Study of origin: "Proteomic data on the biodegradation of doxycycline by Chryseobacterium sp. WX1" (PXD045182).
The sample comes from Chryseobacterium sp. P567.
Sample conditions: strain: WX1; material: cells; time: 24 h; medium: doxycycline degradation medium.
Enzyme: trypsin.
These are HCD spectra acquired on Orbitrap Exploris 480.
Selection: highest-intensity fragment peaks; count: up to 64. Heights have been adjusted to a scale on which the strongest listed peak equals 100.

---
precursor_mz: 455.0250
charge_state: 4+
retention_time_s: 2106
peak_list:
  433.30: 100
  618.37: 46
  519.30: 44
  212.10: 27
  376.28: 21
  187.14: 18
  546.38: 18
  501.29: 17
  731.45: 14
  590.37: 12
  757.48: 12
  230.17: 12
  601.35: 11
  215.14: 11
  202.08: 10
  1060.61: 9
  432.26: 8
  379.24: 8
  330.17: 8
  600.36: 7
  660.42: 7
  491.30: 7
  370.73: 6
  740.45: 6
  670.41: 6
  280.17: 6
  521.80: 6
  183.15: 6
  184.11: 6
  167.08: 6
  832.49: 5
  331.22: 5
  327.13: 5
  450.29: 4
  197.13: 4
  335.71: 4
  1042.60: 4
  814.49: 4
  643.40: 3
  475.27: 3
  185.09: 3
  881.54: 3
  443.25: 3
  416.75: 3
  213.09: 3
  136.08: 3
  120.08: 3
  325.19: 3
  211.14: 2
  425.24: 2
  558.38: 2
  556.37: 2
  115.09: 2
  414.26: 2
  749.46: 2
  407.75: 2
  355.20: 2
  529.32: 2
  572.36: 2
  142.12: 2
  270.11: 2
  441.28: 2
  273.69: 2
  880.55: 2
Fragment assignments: 376.28 y1 | 433.30 y2 | 546.38 y3 | 273.69 y3++ | 660.42 y4 | 757.48 y5 | 379.24 y5++ | 331.22 b1 | 432.26 b2 | 519.30 b3 | 618.37 b4 | 731.45 b5 | 832.49 b6 | 1060.61 b8 | 643.40 y4-NH3 | 740.45 y5-NH3 | 370.73 y5-NH3++ | 414.26 b2-H2O | 501.29 b3-H2O | 814.49 b6-H2O | 1042.60 b8-H2O | 491.30 a3 | 590.37 a4 | 184.11 int. PN-CO | 185.09 int. DP-CO | 187.14 int. IT-CO | 197.13 int. IT-H2O | 212.10 int. PN | 213.09 int. DP | 215.14 int. IT | 325.19 int. PNI | 327.13 int. DPN | 330.17 int. TLD | 443.25 int. ITLD | 230.17 tag ion
Proposed peptide: [TMT6plex]-TTSVITLDPNIGK[TMT6plex] (0.99)
Molecular formula: C75[13C]8H143N17[15N]2O25 | Monoisotopic mass: 1816.0712 Da | Explained intensity: 81% | Bonds covered: 11 of 12 | Order not fixed by the main ion series: L7-D8